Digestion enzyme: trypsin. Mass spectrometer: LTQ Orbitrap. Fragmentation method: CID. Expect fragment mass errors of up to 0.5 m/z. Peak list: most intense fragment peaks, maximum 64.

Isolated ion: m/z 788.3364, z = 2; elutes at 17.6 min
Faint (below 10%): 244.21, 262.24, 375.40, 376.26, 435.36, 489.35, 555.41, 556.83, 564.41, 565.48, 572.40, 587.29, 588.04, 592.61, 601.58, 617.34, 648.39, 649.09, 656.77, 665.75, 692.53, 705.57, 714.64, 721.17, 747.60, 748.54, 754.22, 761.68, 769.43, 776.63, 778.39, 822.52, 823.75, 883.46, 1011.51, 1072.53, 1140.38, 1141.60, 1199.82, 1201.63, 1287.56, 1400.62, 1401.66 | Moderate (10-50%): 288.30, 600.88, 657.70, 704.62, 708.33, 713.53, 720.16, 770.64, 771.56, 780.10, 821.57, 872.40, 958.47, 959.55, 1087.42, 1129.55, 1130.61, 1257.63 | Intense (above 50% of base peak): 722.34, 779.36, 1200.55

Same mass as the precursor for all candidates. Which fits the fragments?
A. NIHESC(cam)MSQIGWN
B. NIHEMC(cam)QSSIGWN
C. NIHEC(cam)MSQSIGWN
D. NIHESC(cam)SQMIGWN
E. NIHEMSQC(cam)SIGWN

(A)

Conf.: 99%
Explained peaks:
376.26: y3
489.35: y4
564.41: b5-NH3
600.88: b10^2
617.34: y5
704.62: y6
705.57: y6 13C
722.34: b12^2 or y12-H2O^2
779.36: p-H2O^2
872.40: b7
1087.42: b9
1200.55: b10
1201.63: b10 13C
1257.63: b11